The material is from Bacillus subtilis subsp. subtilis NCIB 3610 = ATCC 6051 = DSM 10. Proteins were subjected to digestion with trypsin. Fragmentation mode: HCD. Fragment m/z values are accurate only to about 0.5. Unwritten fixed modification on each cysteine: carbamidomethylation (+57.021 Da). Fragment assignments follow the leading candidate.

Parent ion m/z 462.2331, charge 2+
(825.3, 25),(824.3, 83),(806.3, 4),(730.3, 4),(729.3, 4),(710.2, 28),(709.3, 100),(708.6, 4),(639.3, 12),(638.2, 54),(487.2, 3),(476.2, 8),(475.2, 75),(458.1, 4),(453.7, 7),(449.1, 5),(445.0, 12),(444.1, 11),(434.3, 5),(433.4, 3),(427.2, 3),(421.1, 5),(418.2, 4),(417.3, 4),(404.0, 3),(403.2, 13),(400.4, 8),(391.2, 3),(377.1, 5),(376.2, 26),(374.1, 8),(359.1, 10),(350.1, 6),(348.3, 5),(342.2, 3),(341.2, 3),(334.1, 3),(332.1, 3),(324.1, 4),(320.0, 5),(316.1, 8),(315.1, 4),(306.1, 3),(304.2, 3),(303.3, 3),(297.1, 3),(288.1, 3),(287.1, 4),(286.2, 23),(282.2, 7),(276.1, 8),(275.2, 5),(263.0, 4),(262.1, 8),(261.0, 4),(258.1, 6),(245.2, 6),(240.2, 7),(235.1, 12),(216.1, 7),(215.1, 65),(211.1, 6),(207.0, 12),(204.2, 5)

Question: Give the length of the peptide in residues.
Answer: It contains 8 residues.

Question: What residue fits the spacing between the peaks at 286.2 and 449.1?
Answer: The two peaks differ by 162.9; this matches tyrosine (Y), residue mass 163.1.

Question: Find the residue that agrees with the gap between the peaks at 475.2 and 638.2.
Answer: Between the peaks lies a gap of 163.0, matching tyrosine (Y), for which the residue mass is 163.1.

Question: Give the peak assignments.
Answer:
y2 262.1
y3 376.2
y4 475.2
y5 638.2
y6 709.3
y7 824.3
b2 215.1
b3 286.2
b4 449.1
y3-NH3 359.1
y7-H2O 806.3
a3 258.1
y3 isotope 377.1
y4 isotope 476.2
y5 isotope 639.3
y6 isotope 710.2
y7 isotope 825.3

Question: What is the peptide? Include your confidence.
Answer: VDAYVNSR (0.99)

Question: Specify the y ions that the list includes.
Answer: y2, y3, y4, y5, y6 and y7.

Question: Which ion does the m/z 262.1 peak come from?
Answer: The peak at m/z 262.1 belongs to y2, i.e. the last 2 residues (SR), charge 1+.